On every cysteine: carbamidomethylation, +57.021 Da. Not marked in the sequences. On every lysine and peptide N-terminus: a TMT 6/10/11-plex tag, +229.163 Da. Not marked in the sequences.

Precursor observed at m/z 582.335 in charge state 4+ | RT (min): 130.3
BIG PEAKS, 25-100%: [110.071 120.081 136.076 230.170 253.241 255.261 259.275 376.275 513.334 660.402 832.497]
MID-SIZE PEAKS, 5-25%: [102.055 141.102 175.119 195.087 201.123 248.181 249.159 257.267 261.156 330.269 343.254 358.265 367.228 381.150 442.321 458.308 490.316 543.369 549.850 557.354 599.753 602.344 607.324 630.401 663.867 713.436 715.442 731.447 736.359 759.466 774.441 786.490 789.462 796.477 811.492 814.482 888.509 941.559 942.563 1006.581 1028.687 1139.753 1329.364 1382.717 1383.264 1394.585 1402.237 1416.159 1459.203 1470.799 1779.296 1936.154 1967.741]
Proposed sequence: LVTSTTHGEGLIEVFHK
Estimated confidence: almost certain
Also possible: none close
Molecular formula: C100[13C]8H174N24[15N]2O30; Calculated monoisotopic mass: 2325.3098 Da; Matched intensity: 46%
Peak annotations: immonium E 102.055 | immonium H 110.071 | immonium F 120.081 | tag ion 230.170 | b1 343.254 | y1-18 358.265 | y1 376.275 | internal HGEG 381.150 | b2 442.321 | y2 513.334 | b3 543.369 | b4 630.401 | y3 660.402 | b5-18 713.436 | b5 731.447 | y4 759.466 | b6-18 814.482 | b6 832.497 | y5 888.509

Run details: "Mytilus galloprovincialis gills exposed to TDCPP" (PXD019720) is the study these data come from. The material is from Mytilus galloprovincialis. Mediterranean mussels were exposed for 7 and 28 days to seawater (control), an acetone solvent control, or 10 µg/L of the flame retardant TDCPP, and their gill proteomes were compared. Gill protein pools from the six treatments were labelled with TMT 6-plex, with one pool per treatment in each of three multiplexed experiments. Each experiment was split into eight high-pH reversed-phase fractions. Experimental condition: run type: fraction series; material: gills; mixed conditions: control, solvent control (acetone) and TDCPP 10 µg/L at 7 and 28 days; extract: high pH reversed-phase peptide fraction; fraction: fraction 7. Digestion protease: trypsin. Acquisition was done on LTQ Orbitrap Elite.